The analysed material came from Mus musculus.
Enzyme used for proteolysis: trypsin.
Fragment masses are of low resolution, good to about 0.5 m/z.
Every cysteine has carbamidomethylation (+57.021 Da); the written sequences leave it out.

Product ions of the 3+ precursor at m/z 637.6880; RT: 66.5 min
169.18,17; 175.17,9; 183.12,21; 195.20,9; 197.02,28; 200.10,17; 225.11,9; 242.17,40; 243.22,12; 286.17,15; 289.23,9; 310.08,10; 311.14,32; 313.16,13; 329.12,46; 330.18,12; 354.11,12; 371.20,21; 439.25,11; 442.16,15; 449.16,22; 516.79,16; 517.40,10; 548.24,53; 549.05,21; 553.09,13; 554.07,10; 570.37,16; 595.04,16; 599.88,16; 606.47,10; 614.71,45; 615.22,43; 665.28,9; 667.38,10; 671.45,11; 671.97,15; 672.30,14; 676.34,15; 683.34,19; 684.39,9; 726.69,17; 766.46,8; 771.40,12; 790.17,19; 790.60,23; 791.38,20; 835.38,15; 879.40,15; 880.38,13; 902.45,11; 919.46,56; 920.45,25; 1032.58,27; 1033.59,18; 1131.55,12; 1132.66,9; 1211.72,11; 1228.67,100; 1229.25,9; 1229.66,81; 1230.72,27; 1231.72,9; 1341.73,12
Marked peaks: {"175.17": "y1", "289.23": "y2", "449.16": "y3", "548.24": "y4", "676.34": "y5", "919.46": "y7", "1032.58": "y8", "516.79": "y8²⁺", "1131.55": "y9", "1228.67": "y10", "614.71": "y10²⁺", "1341.73": "y11", "671.45": "y11²⁺", "771.40": "y13²⁺", "835.38": "y14²⁺", "242.17": "b2", "371.20": "b3", "442.16": "b4", "570.37": "b5", "683.34": "b6", "879.40": "b8", "665.28": "b6-H2O", "225.11": "b2-NH3 or y3²⁺", "549.05": "y4 isotope", "684.39": "b6 isotope", "920.45": "y7 isotope", "1033.59": "y8 isotope", "1132.66": "y9 isotope"}
Peptide call: LKEAQLPVIENKVCNR
Est. probability: 99%
Mods: only the fixed ones
Monoisotopic mass: 1910.0408 Da
Precursor mass error: +0.7 ppm
Explained intensity: 49%
Backbone bonds with an ion: 13 of 15
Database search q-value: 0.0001
Protein match: Plasminogen (Plg, P20918)
Protein positions: 718-733
Precursor neutral mass: 1910.042 Da